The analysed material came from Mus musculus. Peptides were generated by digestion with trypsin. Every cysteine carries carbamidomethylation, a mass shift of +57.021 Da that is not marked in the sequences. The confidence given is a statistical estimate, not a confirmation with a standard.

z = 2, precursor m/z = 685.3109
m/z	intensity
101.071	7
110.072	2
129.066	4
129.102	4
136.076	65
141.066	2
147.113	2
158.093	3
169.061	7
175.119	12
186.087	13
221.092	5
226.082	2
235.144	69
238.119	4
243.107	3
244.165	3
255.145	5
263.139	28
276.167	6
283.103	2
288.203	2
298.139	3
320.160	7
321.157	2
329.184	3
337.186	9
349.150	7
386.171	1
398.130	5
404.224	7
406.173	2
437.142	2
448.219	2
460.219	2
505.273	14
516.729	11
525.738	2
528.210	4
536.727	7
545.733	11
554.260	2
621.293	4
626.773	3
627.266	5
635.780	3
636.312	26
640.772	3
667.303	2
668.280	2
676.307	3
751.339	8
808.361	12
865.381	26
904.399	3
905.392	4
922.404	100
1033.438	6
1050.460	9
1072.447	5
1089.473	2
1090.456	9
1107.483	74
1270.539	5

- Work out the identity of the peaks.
  175.119,y1 +R
276.167,y2 +T
404.224,y3 +Q
505.273,y4 +T
636.312,y5 +M
751.339,y6 +D
808.361,y7 +G
865.381,y8 +G
922.404,y9 +G
1050.460,y10 +Q
525.738,y10(2+)
1107.483,y11 +G
1270.539,y12 +Y
635.780,y12(2+)
263.139,b2 +VY
320.160,b3 +G
448.219,b4 +Q
158.093,y1-NH3
904.399,y9-H2O
1033.438,y10-NH3
516.729,y10-H2O(2+)
1089.473,y11-H2O
1090.456,y11-NH3
545.733,y11-NH3(2+)
626.773,y12-H2O(2+)
627.266,y12-NH3(2+)
235.144,a2
676.307,precursor-H2O(2+)
186.087,internal GQ
221.092,internal YG
243.107,internal GQG
349.150,internal YGQ
406.173,internal YGQG
101.071,imm(Q)
136.076,imm(Y)

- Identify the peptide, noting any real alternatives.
  VYGQGGGDMTQTR, almost certain

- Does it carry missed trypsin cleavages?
  Zero.

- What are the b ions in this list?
  b2, b3 and b4.

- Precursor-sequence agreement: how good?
  The computed m/z is 685.3119; the error is therefore -1.4 ppm.

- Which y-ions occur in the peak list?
  y1, y2, y3, y4, y5, y6, y7, y8, y9, y10, y11 and y12.